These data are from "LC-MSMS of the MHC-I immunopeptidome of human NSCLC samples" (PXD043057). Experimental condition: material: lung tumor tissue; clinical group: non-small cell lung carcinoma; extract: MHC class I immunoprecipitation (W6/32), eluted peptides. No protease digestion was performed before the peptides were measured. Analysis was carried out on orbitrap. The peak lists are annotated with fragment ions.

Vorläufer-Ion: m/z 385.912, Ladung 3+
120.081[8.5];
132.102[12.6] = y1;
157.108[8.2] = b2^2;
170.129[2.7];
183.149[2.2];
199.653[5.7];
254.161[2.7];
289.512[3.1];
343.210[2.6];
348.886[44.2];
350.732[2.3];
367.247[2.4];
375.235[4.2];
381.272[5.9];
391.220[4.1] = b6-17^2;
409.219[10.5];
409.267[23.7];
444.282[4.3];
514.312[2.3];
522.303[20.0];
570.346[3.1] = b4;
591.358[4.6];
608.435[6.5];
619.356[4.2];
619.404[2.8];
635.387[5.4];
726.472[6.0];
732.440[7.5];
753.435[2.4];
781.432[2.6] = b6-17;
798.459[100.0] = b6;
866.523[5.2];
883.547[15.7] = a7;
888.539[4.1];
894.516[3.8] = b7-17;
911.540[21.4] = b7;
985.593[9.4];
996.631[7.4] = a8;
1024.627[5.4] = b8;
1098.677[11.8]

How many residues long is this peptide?
It has 9 residues.

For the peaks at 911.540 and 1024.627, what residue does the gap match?
It works out to 113.087, which fits leucine or isoleucine (L/I) (residue mass 113.084).

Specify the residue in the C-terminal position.
L/I, that is, leucine or isoleucine.

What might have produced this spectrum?
RRKEIDLLL
Chance of being right: 99%
Other candidates: none found
Probably mixed in: RRLPIFSRL (3+, m/z 386.58): 375.235 y3 | 522.303 y4 | 635.387 y5 | 732.440 y6